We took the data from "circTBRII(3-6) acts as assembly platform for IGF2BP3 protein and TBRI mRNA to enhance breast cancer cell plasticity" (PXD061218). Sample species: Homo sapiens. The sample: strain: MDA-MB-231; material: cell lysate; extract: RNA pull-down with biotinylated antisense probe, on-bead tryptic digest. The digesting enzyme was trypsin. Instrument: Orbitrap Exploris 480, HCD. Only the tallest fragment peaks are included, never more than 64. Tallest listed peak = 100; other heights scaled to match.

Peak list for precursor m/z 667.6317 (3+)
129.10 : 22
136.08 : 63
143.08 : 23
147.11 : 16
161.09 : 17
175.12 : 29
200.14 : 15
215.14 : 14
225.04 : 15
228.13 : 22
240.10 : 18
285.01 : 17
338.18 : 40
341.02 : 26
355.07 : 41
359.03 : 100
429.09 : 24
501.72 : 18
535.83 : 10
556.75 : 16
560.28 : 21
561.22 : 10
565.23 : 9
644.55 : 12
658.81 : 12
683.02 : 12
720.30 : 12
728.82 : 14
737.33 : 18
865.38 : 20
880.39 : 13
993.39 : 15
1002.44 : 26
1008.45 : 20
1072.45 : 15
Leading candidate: STENLYYQHQSENTMR, probability 90%
Modifications: none | Molecular formula: C83H125N25O31S | Calculated monoisotopic mass: 1999.8694 Da | Precursor error: +1.9 ppm | Intensity explained: 30% | Backbone bonds with an ion: 5 of 15 | Organism: Homo sapiens | Observed mass: 1999.873 Da | Order not shown by the fragments: S1-L5, Y6-Q8, S11-M15
Fragment annotation:
- 136.08: Y immonium
- 161.09: a2+
- 175.12: y1+
- 501.72: y8++
- 556.75: y9-H2O++
- 720.30: y6-NH3+
- 728.82: y11++
- 737.33: y6+
- 865.38: y7+
- 1002.44: y8+